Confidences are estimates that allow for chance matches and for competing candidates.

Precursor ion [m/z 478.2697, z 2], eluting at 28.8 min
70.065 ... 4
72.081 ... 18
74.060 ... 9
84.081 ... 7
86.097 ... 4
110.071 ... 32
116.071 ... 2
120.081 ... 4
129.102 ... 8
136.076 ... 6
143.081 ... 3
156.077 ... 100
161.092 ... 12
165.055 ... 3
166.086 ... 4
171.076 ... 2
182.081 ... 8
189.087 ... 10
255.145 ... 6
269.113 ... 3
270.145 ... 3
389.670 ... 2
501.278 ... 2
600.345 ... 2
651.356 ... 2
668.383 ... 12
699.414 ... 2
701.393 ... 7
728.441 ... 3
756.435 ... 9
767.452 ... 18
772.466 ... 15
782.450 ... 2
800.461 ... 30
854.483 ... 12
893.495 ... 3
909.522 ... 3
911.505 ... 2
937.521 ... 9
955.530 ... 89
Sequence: TSVGRVTVH, 0.99
PTMs: none
Calculated monoisotopic mass: 954.5247 Da
Mass error: +0.2 ppm
Source protein: G2 and S phase-expressed protein 1 (GTSE1, Q9NYZ3)
Position in protein: 498-506
Annotated peaks:
72.081 → V immonium
74.060 → a1
110.071 → H immonium
156.077 → y1
161.092 → a2
171.076 → b2-18
189.087 → b2
255.145 → y2
270.145 → b3-18
501.278 → b5
600.345 → b6
651.356 → y6-17
668.383 → y6
701.393 → b7
767.452 → y7
772.466 → a8
782.450 → b8-18
800.461 → b8
854.483 → y8
955.530 → parent

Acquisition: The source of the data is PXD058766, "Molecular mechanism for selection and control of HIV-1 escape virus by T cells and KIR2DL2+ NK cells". Species in the dataset: Homo sapiens and Human immunodeficiency virus 1. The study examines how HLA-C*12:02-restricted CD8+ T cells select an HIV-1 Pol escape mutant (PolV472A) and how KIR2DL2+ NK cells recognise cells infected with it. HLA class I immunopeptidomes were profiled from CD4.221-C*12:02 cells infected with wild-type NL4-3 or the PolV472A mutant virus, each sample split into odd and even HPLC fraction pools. Sample details: strain: CD4.221-C*12:02; material: B lymphoblastoid cells; treatment: HIV-1 NL4-3 PolV472A infection; genotype: virus Pol V472A mutant; time: 3 days post infection; extract: HLA class I peptides (W6/32 immunoprecipitation); fraction: odd fraction pool. The analysis was done without digesting the sample with a protease. Source instrument: Q Exactive HF.